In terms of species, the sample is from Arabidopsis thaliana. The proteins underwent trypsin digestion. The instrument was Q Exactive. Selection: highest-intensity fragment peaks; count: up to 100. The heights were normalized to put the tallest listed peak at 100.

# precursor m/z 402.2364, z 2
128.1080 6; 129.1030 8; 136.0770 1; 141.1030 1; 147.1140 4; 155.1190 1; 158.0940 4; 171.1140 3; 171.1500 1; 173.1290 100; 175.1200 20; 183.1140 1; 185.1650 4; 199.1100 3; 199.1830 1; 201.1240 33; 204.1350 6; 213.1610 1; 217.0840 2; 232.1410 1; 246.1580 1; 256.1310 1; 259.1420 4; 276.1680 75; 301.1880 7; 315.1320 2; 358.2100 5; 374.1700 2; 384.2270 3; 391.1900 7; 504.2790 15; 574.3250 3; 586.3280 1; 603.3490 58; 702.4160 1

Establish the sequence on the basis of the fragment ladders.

Precursor (2+) at m/z 402.2364: neutral mass 802.458 Da.

y series, read from the C-terminus, beginning at water plus a proton (19.018):
y1 175.1200: +156.1022 = R
y2 276.1680: +101.0480 = T
y3 391.1900: +115.0220 = D
y4 504.2790: +113.0890 = L/I
y5 603.3490: +99.0700 = V
y6 702.4160: +99.0670 = V
From the final y ion to the whole peptide (MH+): 101.05 = T

The peptide matched here is TVVLDTR; its mass is calculated as 802.455 Da. Telling L from I takes more than these masses.

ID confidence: firm
Ion assignments: {"173.13": "a2", "276.17": "y2", "603.35": "y5", "201.12": "b2", "175.12": "y1", "504.28": "y4", "391.19": "y3", "185.17": "int. VL-CO", "259.14": "y2-NH3", "158.09": "y1-NH3", "374.17": "y3-NH3", "217.08": "int. DT", "586.33": "y5-NH3", "183.11": "b2-H2O", "213.16": "int. VL", "702.42": "y6"}